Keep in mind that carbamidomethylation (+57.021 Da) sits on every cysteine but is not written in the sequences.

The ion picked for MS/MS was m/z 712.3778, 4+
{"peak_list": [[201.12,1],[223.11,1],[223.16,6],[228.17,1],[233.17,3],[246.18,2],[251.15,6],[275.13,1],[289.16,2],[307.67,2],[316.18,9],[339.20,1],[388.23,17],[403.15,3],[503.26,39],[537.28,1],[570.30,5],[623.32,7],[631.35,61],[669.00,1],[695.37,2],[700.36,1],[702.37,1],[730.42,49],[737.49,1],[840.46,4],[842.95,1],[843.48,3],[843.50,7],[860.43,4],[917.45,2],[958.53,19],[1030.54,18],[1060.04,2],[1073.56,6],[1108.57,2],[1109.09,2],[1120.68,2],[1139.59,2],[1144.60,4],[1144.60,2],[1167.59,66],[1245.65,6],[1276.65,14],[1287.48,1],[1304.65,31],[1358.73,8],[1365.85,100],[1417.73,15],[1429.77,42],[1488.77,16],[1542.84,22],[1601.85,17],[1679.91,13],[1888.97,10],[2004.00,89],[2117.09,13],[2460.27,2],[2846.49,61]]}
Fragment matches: 223.16 = internal IH-CO | 228.17 = internal VK | 233.17 = a2 | 251.15 = internal IH | 275.13 = internal HH | 289.16 = y2 | 307.67 = y5-NH3^2+ | 316.18 = y5^2+ | 388.23 = y3 | 403.15 = internal TADD | 503.26 = y4 | 537.28 = y9^2+ | 623.32 = y11^2+ | 631.35 = y5 | 700.36 = b12-H2O^2+ | 730.42 = y6 | 840.46 = y15^2+ | 842.95 = b15-H2O^2+ | 843.50 = y7 | 860.43 = b7 | 917.45 = b8 | 958.53 = y8 | 1030.54 = b9 | 1073.56 = y9 | 1108.57 = b20^2+ | 1139.59 = a10 | 1144.60 = y10 | 1167.59 = b10 | 1245.65 = y11 | 1304.65 = b11 | 1358.73 = y12 | 1417.73 = b12 | 1429.77 = y13 | 1488.77 = b13 | 1542.84 = y14 | 1601.85 = b14 | 1679.91 = y15 | 1888.97 = b17 | 2004.00 = b18 | 2117.09 = b19 | 2846.49 = prec
Sequence: FLQERGEGIHHIAITADDIVKDVNR - firm
PTMs: none; Molecular formula: C124H200N38O39; Calculated monoisotopic mass: 2845.4835 Da; Precursor error: -0.5 ppm; Intensity explained: 83%; Backbone bonds with an ion: 17 of 24; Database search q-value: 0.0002; Source protein: Methylmalonyl-CoA epimerase (NVIE_028610, A0A060HPR9); Residues: 66-90; Species: Nitrososphaera viennensis

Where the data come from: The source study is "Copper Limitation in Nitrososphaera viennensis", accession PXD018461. The analysed material came from Nitrososphaera viennensis EN76. Recorded for this sample: strain: EN76; material: cells; treatment: copper limitation (TETA chelator); time: 13 days; extract: TRIzol protein extract. The sample was digested using trypsin. Instrument | Q Exactive Plus. Where isotope peaks gave a fragment's charge, it was converted to its singly charged m/z.